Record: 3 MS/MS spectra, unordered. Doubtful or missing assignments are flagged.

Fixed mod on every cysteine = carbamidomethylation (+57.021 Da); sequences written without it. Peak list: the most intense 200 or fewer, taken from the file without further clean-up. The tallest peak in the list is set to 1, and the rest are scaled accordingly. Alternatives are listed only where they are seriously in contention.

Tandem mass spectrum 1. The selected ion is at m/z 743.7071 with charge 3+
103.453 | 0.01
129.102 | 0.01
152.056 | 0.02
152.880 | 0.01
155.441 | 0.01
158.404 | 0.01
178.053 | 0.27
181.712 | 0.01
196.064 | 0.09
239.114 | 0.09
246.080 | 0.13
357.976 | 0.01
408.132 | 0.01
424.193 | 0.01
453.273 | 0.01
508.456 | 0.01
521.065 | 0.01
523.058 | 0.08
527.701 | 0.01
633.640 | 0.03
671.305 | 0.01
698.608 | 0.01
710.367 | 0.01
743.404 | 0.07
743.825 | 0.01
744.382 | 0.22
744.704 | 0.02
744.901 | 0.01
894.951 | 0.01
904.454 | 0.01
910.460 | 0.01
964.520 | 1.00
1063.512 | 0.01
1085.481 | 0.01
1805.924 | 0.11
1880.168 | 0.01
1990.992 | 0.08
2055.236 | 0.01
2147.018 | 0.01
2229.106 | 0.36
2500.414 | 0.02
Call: THGQPATPSTIGKEMANVAYR - low
Neutral mass: 2228.099 Da
Matched peaks: prec 2229.11, y17 1805.92, b2 239.11, y19 1990.99, b4 424.19, y17-NH3(2+) 894.95

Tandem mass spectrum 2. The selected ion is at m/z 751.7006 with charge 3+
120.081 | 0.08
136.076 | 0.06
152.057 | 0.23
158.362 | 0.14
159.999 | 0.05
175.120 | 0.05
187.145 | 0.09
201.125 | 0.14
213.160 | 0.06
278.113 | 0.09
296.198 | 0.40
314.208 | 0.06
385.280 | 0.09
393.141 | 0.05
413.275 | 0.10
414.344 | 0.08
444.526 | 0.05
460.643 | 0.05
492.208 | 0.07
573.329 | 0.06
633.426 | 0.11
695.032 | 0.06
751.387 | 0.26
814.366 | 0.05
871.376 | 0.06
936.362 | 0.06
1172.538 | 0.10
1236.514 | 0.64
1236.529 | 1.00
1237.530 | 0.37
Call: ISLVVNYDIPM[+15.9949]DSESYVHR - high
Neutral mass: 2252.080 Da | Order not fixed by the main ion series: I1-S2, Y7-I9, P10-H18
Matched peaks: y10 1236.53, b3-H2O 296.20, y10 isotope 1237.53, b2 201.13, y10-CH4SO 1172.54, b4 413.28, a4 385.28, int NY 278.11, int VNYD 492.21, y14(2+) 871.38, b3 314.21, imm. Y 136.08, int LV 213.16, y13(2+) 814.37, int NYD 393.14, y1 175.12

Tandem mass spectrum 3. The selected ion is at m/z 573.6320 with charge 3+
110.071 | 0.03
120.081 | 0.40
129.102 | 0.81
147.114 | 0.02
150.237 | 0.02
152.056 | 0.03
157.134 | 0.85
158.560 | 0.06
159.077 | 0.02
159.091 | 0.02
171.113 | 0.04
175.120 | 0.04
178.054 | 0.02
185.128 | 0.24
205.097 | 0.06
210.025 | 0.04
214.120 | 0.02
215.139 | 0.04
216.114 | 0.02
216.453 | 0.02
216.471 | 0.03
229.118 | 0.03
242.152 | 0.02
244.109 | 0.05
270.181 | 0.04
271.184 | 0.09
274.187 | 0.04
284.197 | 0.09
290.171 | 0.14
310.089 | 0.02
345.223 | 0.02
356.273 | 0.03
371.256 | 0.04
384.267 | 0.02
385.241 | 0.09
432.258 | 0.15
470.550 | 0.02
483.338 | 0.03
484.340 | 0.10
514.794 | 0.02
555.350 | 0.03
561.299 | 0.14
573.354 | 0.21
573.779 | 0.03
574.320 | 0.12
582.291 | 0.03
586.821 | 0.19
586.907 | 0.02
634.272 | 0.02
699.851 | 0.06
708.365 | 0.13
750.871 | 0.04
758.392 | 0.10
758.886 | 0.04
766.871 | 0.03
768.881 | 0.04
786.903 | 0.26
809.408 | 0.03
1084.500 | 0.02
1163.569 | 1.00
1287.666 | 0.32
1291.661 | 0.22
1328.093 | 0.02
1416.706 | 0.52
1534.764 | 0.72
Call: ALGWKPQETFESGIR - very high
Neutral mass: 1717.874 Da | Order not fixed by the main ion series: A1-L2, P6-E8, G13-I14
Matched peaks: y10 1163.57, a2 157.13, y13 1534.76, imm. F 120.08, b2 185.13, y11 1291.66, y4 432.26, y5 561.30, y6 708.37, int GW 244.11, int LG 171.11, y1 175.12, y7 809.41, y10(2+) 582.29, imm. W 159.09, y3 345.22, int GW-CO 216.11, b3 242.15

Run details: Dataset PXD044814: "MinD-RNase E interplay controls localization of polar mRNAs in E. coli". The sample is from Escherichia coli. For digestion, trypsin was used. What were the spectra measured on? Q Exactive Plus. Note that fragments of known charge are reported as if singly charged.